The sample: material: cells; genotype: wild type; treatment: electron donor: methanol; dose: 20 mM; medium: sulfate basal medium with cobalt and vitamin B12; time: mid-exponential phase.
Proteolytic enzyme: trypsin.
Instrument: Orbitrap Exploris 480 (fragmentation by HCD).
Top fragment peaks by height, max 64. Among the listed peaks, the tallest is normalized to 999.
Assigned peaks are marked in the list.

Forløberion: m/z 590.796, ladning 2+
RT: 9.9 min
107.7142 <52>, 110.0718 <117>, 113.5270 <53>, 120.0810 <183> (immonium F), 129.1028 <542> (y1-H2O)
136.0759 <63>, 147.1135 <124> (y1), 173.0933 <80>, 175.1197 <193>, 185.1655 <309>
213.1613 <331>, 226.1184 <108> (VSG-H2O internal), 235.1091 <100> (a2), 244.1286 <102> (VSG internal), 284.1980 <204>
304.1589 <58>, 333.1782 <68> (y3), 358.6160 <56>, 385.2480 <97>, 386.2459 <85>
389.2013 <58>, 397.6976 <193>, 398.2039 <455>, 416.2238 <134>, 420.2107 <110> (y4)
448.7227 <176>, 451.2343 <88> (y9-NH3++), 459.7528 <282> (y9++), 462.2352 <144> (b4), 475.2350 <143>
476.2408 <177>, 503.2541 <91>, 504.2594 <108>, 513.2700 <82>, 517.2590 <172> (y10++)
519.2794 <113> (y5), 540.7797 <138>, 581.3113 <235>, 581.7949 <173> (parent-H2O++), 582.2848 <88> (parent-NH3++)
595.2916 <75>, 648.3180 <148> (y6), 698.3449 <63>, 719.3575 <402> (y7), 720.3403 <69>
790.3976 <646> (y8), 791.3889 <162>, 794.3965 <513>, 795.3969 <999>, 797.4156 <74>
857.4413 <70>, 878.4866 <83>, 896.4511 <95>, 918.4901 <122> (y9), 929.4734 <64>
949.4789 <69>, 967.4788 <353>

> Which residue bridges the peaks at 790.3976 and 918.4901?
Gap 128.0925: lysine (K), residue mass 128.0950.

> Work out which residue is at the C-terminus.
Lysine, i.e. K.

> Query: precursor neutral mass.
1179.577 Da, which is the difference m/z − 1.00728 multiplied by 2.

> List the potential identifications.
FDKAAEVSGEK [probable]
Likely also present: VLATPGHSPGSR/2 at m/z 589.82, with y1 175.1197, b2 213.1613, b3 284.1980, b4 385.2480, y4 416.2238, y8 794.3965